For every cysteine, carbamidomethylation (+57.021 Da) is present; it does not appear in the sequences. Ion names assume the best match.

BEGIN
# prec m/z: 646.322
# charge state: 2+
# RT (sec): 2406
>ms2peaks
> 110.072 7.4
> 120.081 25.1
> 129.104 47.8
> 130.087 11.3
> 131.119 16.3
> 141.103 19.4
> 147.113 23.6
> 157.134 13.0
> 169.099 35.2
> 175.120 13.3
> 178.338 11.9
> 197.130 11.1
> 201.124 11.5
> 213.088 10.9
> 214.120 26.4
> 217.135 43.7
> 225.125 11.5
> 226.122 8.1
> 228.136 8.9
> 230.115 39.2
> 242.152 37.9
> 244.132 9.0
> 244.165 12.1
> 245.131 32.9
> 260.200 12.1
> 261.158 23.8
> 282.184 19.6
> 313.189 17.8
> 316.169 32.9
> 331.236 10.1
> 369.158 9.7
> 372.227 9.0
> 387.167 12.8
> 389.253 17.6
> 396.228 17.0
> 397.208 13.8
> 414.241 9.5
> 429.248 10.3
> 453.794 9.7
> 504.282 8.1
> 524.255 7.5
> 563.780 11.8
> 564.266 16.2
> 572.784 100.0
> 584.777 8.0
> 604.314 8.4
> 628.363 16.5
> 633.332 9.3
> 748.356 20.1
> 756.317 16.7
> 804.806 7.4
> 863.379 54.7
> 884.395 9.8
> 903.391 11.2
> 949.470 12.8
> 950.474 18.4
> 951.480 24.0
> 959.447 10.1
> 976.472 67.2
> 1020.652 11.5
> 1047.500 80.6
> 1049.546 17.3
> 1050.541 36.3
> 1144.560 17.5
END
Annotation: {"y(1)": 147.113, "y(2)": 261.158, "y(3)": 389.253, "y(4)": 504.282, "y(5)": 633.332, "y(6)": 748.356, "y(7)": 863.379, "y(8)": 976.472, "y(9)": 1047.500, "y(9)++": 524.255, "y(10)": 1144.560, "y(10)++": 572.784, "b(2)": 245.131, "b(3)": 316.169, "b(4)": 429.248, "b(8)": 903.391, "y(1)-H2O": 129.104, "y(1)-NH3": 130.087, "y(2)-NH3": 244.132, "y(3)-NH3": 372.227, "y(8)-NH3": 959.447, "y(10)-H2O++": 563.780, "y(10)-NH3++": 564.266, "a(2)": 217.135, "int(PA-CO)": 141.103, "int(PA)": 169.099, "int(PAL)": 282.184, "int(PALD)": 397.208, "imm. F": 120.081}
Proposed peptide: FPALDDEDKNK, probability 90%
Modified residues: none
Intensity explained: 60%
Bond coverage: 10 of 10
Neutral mass: 1290.629 Da
Order taken from the database: none

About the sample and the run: Cleavage enzyme: trypsin. Setup: Orbitrap Fusion Lumos, HCD.